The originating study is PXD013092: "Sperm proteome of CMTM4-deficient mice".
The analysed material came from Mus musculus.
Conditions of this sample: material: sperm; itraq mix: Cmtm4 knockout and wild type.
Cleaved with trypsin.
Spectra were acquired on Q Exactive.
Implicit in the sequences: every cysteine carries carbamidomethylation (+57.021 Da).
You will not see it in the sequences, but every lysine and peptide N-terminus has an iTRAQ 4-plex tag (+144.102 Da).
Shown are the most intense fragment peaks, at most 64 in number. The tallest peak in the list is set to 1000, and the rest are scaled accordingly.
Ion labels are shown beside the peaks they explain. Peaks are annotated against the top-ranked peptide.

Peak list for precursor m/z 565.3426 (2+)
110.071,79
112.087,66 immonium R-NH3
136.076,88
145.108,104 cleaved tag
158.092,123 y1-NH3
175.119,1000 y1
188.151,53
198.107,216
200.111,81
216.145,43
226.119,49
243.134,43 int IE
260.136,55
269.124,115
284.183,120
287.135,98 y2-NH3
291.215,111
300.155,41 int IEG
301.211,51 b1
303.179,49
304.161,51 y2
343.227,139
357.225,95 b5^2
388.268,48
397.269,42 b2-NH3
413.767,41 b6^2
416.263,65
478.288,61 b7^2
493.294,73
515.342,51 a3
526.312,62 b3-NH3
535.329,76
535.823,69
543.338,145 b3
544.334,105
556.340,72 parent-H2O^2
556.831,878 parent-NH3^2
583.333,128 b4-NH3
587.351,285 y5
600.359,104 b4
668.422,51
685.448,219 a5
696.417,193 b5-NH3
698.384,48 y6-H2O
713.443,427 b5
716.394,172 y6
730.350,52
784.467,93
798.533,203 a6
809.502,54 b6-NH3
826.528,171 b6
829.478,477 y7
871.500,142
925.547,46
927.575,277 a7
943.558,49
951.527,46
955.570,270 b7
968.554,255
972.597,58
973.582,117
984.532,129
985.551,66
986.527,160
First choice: RIEGLIER - 0.99
Explained intensity: 68%